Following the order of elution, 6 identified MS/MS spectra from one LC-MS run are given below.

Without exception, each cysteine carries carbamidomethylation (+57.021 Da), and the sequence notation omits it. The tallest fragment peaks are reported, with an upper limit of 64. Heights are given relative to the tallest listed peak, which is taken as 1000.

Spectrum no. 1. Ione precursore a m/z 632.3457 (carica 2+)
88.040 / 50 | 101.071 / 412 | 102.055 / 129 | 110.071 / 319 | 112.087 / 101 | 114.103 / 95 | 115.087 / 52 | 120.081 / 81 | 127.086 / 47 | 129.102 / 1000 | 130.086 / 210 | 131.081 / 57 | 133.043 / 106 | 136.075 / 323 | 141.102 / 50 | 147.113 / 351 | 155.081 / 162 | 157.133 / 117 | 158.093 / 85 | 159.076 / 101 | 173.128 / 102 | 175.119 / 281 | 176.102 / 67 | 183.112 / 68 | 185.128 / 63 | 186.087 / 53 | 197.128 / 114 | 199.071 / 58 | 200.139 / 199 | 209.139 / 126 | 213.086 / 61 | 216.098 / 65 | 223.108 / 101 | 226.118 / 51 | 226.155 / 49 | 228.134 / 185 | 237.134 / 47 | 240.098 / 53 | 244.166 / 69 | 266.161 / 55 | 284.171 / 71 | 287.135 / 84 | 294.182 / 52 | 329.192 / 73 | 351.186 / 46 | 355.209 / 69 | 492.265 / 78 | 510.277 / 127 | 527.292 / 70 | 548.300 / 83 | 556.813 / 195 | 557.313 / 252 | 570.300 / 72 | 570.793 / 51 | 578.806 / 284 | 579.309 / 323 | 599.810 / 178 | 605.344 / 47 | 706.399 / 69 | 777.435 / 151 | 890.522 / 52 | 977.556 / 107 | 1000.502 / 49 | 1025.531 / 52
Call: TGQSLATLHAHK
Reliability: 99%
Peak annotations:
88.040 / 50 ? | 101.071 / 412 Q immonium | 102.055 / 129 ? | 110.071 / 319 H immonium | 112.087 / 101 ? | 114.103 / 95 ? | 115.087 / 52 ? | 120.081 / 81 ? | 127.086 / 47 ? | 129.102 / 1000 y1-18 | 130.086 / 210 y1-17 | 131.081 / 57 a2 | 133.043 / 106 ? | 136.075 / 323 ? | 141.102 / 50 ? | 147.113 / 351 y1 | 155.081 / 162 ? | 157.133 / 117 ? | 158.093 / 85 ? | 159.076 / 101 b2 | 173.128 / 102 ? | 175.119 / 281 ? | 176.102 / 67 ? | 183.112 / 68 ? | 185.128 / 63 ? | 186.087 / 53 ? | 197.128 / 114 ? | 199.071 / 58 ? | 200.139 / 199 ? | 209.139 / 126 ? | 213.086 / 61 ? | 216.098 / 65 ? | 223.108 / 101 ? | 226.118 / 51 ? | 226.155 / 49 ? | 228.134 / 185 ? | 237.134 / 47 ? | 240.098 / 53 ? | 244.166 / 69 ? | 266.161 / 55 y2-18 | 284.171 / 71 y2 | 287.135 / 84 b3 | 294.182 / 52 ? | 329.192 / 73 ? | 351.186 / 46 ? | 355.209 / 69 y3 | 492.265 / 78 y4 | 510.277 / 127 ? | 527.292 / 70 ? | 548.300 / 83 ? | 556.813 / 195 ? | 557.313 / 252 ? | 570.300 / 72 ? | 570.793 / 51 ? | 578.806 / 284 ? | 579.309 / 323 ? | 599.810 / 178 ? | 605.344 / 47 ? | 706.399 / 69 y6 | 777.435 / 151 y7 | 890.522 / 52 y8 | 977.556 / 107 y9 | 1000.502 / 49 ? | 1025.531 / 52 ?

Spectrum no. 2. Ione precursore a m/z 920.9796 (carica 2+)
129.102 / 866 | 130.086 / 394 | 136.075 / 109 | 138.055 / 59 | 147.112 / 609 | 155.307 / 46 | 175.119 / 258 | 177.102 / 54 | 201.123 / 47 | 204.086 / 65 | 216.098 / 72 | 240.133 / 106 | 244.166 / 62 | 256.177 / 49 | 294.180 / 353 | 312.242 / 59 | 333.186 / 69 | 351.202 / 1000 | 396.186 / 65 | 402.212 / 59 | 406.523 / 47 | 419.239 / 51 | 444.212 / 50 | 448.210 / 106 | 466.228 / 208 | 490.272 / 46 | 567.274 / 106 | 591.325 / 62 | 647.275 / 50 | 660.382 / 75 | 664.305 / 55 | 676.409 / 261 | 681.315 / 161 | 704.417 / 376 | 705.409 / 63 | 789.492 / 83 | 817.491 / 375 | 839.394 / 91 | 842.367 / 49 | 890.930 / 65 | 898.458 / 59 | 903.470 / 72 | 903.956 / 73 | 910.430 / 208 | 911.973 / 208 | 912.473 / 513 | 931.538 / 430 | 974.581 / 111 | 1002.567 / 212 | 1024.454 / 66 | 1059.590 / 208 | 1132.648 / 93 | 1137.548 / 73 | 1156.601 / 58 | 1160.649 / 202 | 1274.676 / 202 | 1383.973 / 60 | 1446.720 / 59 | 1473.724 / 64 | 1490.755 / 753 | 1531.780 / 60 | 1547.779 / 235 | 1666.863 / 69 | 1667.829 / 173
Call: RVYATILNAGTNTDGFK
Reliability: 99%
Peak annotations:
129.102 / 866 y1-18 | 130.086 / 394 y1-17 | 136.075 / 109 Y immonium | 138.055 / 59 ? | 147.112 / 609 y1 | 155.307 / 46 ? | 175.119 / 258 ? | 177.102 / 54 ? | 201.123 / 47 ? | 204.086 / 65 ? | 216.098 / 72 internal TN | 240.133 / 106 ? | 244.166 / 62 ? | 256.177 / 49 b2 | 294.180 / 353 y2 | 312.242 / 59 ? | 333.186 / 69 ? | 351.202 / 1000 y3 | 396.186 / 65 ? | 402.212 / 59 b3-17 | 406.523 / 47 ? | 419.239 / 51 b3 | 444.212 / 50 ? | 448.210 / 106 ? | 466.228 / 208 y4 | 490.272 / 46 b4 | 567.274 / 106 y5 | 591.325 / 62 b5 | 647.275 / 50 ? | 660.382 / 75 ? | 664.305 / 55 y6-17 | 676.409 / 261 a6 | 681.315 / 161 y6 | 704.417 / 376 b6 | 705.409 / 63 ? | 789.492 / 83 a7 | 817.491 / 375 b7 | 839.394 / 91 y8 | 842.367 / 49 ? | 890.930 / 65 ? | 898.458 / 59 ? | 903.470 / 72 ? | 903.956 / 73 ? | 910.430 / 208 y9 | 911.973 / 208 prec-18^2 | 912.473 / 513 prec-17^2 | 931.538 / 430 b8 | 974.581 / 111 a9 | 1002.567 / 212 b9 | 1024.454 / 66 y10 | 1059.590 / 208 b10 | 1132.648 / 93 a11 | 1137.548 / 73 y11 | 1156.601 / 58 ? | 1160.649 / 202 b11 | 1274.676 / 202 b12 | 1383.973 / 60 ? | 1446.720 / 59 ? | 1473.724 / 64 b14-17 | 1490.755 / 753 b14 | 1531.780 / 60 ? | 1547.779 / 235 b15 | 1666.863 / 69 y16-18 | 1667.829 / 173 y16-17

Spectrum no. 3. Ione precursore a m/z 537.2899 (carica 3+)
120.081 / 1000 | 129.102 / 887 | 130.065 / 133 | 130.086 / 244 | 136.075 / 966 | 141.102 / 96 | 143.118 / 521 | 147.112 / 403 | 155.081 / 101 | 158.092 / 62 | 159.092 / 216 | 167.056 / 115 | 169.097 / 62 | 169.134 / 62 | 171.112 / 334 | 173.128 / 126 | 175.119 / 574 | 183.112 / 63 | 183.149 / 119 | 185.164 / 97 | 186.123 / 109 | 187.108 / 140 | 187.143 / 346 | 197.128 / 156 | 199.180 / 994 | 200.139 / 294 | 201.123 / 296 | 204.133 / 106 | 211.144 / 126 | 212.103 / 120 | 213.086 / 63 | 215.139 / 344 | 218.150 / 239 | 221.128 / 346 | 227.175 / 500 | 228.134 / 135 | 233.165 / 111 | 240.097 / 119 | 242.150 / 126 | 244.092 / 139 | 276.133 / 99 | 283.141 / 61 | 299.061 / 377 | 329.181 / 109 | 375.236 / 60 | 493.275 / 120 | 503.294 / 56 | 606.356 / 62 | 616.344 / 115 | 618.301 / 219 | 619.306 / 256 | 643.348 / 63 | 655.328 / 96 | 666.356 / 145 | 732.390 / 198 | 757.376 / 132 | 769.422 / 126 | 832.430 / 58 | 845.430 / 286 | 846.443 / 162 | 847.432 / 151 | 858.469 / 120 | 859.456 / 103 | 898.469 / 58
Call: LGLQDGKEYLFQAK
Reliability: 99%
Peak annotations:
120.081 / 1000 F immonium | 129.102 / 887 y1-18 | 130.065 / 133 ? | 130.086 / 244 y1-17 | 136.075 / 966 Y immonium | 141.102 / 96 ? | 143.118 / 521 a2 | 147.112 / 403 y1 | 155.081 / 101 ? | 158.092 / 62 ? | 159.092 / 216 ? | 167.056 / 115 ? | 169.097 / 62 ? | 169.134 / 62 ? | 171.112 / 334 b2 | 173.128 / 126 ? | 175.119 / 574 ? | 183.112 / 63 ? | 183.149 / 119 ? | 185.164 / 97 ? | 186.123 / 109 ? | 187.108 / 140 ? | 187.143 / 346 ? | 197.128 / 156 ? | 199.180 / 994 ? | 200.139 / 294 y2-18 | 201.123 / 296 y2-17 | 204.133 / 106 ? | 211.144 / 126 ? | 212.103 / 120 ? | 213.086 / 63 ? | 215.139 / 344 ? | 218.150 / 239 y2 | 221.128 / 346 ? | 227.175 / 500 ? | 228.134 / 135 ? | 233.165 / 111 ? | 240.097 / 119 ? | 242.150 / 126 ? | 244.092 / 139 ? | 276.133 / 99 ? | 283.141 / 61 ? | 299.061 / 377 ? | 329.181 / 109 y3-17 | 375.236 / 60 ? | 493.275 / 120 y4 | 503.294 / 56 ? | 606.356 / 62 y5 | 616.344 / 115 ? | 618.301 / 219 ? | 619.306 / 256 ? | 643.348 / 63 ? | 655.328 / 96 y11-17^2 | 666.356 / 145 ? | 732.390 / 198 ? | 757.376 / 132 ? | 769.422 / 126 y6 | 832.430 / 58 ? | 845.430 / 286 ? | 846.443 / 162 ? | 847.432 / 151 ? | 858.469 / 120 ? | 859.456 / 103 ? | 898.469 / 58 y7

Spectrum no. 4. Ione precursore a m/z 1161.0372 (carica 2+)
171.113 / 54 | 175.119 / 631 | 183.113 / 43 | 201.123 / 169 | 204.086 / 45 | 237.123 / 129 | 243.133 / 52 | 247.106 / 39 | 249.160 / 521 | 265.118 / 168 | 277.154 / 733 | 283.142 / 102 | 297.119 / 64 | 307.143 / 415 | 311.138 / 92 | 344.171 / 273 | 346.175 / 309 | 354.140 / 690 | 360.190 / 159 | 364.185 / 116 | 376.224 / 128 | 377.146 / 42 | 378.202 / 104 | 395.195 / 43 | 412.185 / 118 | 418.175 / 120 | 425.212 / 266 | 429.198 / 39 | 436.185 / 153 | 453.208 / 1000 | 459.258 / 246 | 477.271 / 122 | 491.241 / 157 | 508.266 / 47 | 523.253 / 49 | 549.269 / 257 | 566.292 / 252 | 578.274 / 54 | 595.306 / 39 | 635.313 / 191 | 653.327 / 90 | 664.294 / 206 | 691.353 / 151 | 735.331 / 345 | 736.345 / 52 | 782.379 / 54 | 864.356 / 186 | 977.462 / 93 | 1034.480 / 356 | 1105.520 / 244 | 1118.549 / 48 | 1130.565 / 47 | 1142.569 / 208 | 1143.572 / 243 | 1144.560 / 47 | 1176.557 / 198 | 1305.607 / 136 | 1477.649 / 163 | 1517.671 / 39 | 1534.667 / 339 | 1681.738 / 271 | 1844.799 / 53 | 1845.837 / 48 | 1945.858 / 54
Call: LYVTYFGGDEAAGLEADLECK
Reliability: 99%
Peak annotations:
171.113 / 54 internal GL | 175.119 / 631 ? | 183.113 / 43 internal VT-18 | 201.123 / 169 internal VT | 204.086 / 45 ? | 237.123 / 129 internal TY-28 | 243.133 / 52 internal LE | 247.106 / 39 internal TY-18 | 249.160 / 521 a2 | 265.118 / 168 internal TY | 277.154 / 733 b2 | 283.142 / 102 internal YF-28 | 297.119 / 64 ? | 307.143 / 415 y2 | 311.138 / 92 internal YF | 344.171 / 273 ? | 346.175 / 309 internal YVT-18 | 354.140 / 690 ? | 360.190 / 159 ? | 364.185 / 116 internal YVT | 376.224 / 128 b3 | 377.146 / 42 internal FGGD | 378.202 / 104 ? | 395.195 / 43 ? | 412.185 / 118 internal TYF | 418.175 / 120 y3-18 | 425.212 / 266 ? | 429.198 / 39 internal LEAD | 436.185 / 153 y3 | 453.208 / 1000 ? | 459.258 / 246 b4-18 | 477.271 / 122 b4 | 491.241 / 157 ? | 508.266 / 47 ? | 523.253 / 49 ? | 549.269 / 257 y4 | 566.292 / 252 ? | 578.274 / 54 ? | 595.306 / 39 ? | 635.313 / 191 ? | 653.327 / 90 ? | 664.294 / 206 y5 | 691.353 / 151 ? | 735.331 / 345 y6 | 736.345 / 52 ? | 782.379 / 54 ? | 864.356 / 186 ? | 977.462 / 93 y8 | 1034.480 / 356 y9 | 1105.520 / 244 y10 | 1118.549 / 48 ? | 1130.565 / 47 ? | 1142.569 / 208 ? | 1143.572 / 243 ? | 1144.560 / 47 ? | 1176.557 / 198 y11 | 1305.607 / 136 y12 | 1477.649 / 163 y14 | 1517.671 / 39 ? | 1534.667 / 339 y15 | 1681.738 / 271 y16 | 1844.799 / 53 y17 | 1845.837 / 48 ? | 1945.858 / 54 y18

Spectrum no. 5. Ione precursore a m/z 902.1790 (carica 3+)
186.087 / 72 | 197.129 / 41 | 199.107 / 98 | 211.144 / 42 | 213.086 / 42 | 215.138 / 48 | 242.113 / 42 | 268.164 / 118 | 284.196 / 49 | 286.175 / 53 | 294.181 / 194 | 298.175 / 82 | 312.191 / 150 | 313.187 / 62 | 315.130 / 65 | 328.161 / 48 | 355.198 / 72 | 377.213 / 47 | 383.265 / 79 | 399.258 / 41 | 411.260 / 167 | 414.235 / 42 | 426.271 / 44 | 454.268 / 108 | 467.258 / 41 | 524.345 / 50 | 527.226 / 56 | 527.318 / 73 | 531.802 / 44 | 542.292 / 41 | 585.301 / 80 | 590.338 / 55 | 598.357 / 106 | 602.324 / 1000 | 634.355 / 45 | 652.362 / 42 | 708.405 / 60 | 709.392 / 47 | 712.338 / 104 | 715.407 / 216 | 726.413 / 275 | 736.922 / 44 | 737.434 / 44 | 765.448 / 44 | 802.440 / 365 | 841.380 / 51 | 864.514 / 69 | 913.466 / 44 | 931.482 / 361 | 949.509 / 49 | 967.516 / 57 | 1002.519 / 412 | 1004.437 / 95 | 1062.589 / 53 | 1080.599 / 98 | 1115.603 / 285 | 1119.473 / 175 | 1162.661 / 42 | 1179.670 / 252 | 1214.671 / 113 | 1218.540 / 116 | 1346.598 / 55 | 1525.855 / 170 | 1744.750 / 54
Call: LTALQAQPGSIVPTLVLAESLPGATTR
Reliability: 99%
Peak annotations:
186.087 / 72 ? | 197.129 / 41 b2-18 | 199.107 / 98 internal PT | 211.144 / 42 internal LP | 213.086 / 42 ? | 215.138 / 48 b2 | 242.113 / 42 internal PGS | 268.164 / 118 b3-18 | 284.196 / 49 internal VLA | 286.175 / 53 b3 | 294.181 / 194 internal PTL-18 | 298.175 / 82 internal VPT | 312.191 / 150 internal PTL | 313.187 / 62 internal ALQ | 315.130 / 65 ? | 328.161 / 48 internal QAQ | 355.198 / 72 internal PGSI | 377.213 / 47 y3 | 383.265 / 79 ? | 399.258 / 41 b4 | 411.260 / 167 internal IVPT | 414.235 / 42 internal TALQ | 426.271 / 44 ? | 454.268 / 108 internal PGSIV | 467.258 / 41 ? | 524.345 / 50 internal PTLVL | 527.226 / 56 ? | 527.318 / 73 b5 | 531.802 / 44 ? | 542.292 / 41 ? | 585.301 / 80 y6-17 | 590.338 / 55 ? | 598.357 / 106 b6 | 602.324 / 1000 y6 | 634.355 / 45 ? | 652.362 / 42 ? | 708.405 / 60 b7-18 | 709.392 / 47 b7-17 | 712.338 / 104 ? | 715.407 / 216 y7 | 726.413 / 275 b7 | 736.922 / 44 ? | 737.434 / 44 ? | 765.448 / 44 ? | 802.440 / 365 y8 | 841.380 / 51 ? | 864.514 / 69 ? | 913.466 / 44 y9-18 | 931.482 / 361 y9 | 949.509 / 49 b10-18 | 967.516 / 57 b10 | 1002.519 / 412 y10 | 1004.437 / 95 ? | 1062.589 / 53 b11-18 | 1080.599 / 98 b11 | 1115.603 / 285 y11 | 1119.473 / 175 ? | 1162.661 / 42 ? | 1179.670 / 252 b12 | 1214.671 / 113 y12 | 1218.540 / 116 ? | 1346.598 / 55 ? | 1525.855 / 170 y15 | 1744.750 / 54 ?

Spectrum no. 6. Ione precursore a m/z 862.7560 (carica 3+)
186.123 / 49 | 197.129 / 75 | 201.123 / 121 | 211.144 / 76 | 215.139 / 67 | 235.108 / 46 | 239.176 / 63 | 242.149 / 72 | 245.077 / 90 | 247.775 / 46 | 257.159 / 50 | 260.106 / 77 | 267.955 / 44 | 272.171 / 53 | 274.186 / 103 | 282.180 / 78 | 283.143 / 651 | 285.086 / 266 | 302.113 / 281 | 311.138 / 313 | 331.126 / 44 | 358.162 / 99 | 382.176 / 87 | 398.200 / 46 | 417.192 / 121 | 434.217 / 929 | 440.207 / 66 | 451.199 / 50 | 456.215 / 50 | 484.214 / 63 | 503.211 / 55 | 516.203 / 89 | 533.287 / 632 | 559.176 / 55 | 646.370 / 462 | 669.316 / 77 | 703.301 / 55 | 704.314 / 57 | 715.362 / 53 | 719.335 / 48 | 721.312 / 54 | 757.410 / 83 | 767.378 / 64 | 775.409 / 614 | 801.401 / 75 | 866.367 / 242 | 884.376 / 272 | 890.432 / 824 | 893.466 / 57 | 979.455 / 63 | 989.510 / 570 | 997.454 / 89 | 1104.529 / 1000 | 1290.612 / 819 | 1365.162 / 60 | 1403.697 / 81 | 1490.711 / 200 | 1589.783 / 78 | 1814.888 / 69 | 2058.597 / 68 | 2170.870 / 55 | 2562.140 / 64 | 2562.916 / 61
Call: YFATGSADALVSLWDVDELVCVR
Reliability: 99%
Peak annotations:
186.123 / 49 ? | 197.129 / 75 ? | 201.123 / 121 internal SL | 211.144 / 76 ? | 215.139 / 67 ? | 235.108 / 46 ? | 239.176 / 63 ? | 242.149 / 72 ? | 245.077 / 90 internal DE | 247.775 / 46 ? | 257.159 / 50 y2-17 | 260.106 / 77 internal VC | 267.955 / 44 ? | 272.171 / 53 ? | 274.186 / 103 y2 | 282.180 / 78 ? | 283.143 / 651 a2 | 285.086 / 266 ? | 302.113 / 281 internal WD | 311.138 / 313 b2 | 331.126 / 44 internal GSAD | 358.162 / 99 internal DEL | 382.176 / 87 b3 | 398.200 / 46 ? | 417.192 / 121 y3-17 | 434.217 / 929 y3 | 440.207 / 66 ? | 451.199 / 50 ? | 456.215 / 50 ? | 484.214 / 63 ? | 503.211 / 55 ? | 516.203 / 89 internal WDVD | 533.287 / 632 y4 | 559.176 / 55 ? | 646.370 / 462 y5 | 669.316 / 77 ? | 703.301 / 55 ? | 704.314 / 57 ? | 715.362 / 53 ? | 719.335 / 48 ? | 721.312 / 54 ? | 757.410 / 83 y6-18 | 767.378 / 64 ? | 775.409 / 614 y6 | 801.401 / 75 ? | 866.367 / 242 b9-18 | 884.376 / 272 b9 | 890.432 / 824 y7 | 893.466 / 57 ? | 979.455 / 63 b10-18 | 989.510 / 570 y8 | 997.454 / 89 b10 | 1104.529 / 1000 y9 | 1290.612 / 819 y10 | 1365.162 / 60 ? | 1403.697 / 81 y11 | 1490.711 / 200 y12 | 1589.783 / 78 y13 | 1814.888 / 69 ? | 2058.597 / 68 ? | 2170.870 / 55 ? | 2562.140 / 64 ? | 2562.916 / 61 ?

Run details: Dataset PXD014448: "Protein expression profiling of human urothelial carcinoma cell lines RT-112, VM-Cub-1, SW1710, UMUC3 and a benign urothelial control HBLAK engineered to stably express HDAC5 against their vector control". The sample was sourced from Homo sapiens. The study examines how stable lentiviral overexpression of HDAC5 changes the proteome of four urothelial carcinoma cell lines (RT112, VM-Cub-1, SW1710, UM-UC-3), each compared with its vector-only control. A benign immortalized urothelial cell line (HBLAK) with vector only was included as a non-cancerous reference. The sample: strain: VM-CUB-1; material: cultured cells; genotype: empty vector control; health: urothelial carcinoma; medium: DMEM GlutaMAX with 10% fetal calf serum. The digestion used trypsin. Spectra were recorded on Q Exactive using HCD fragmentation.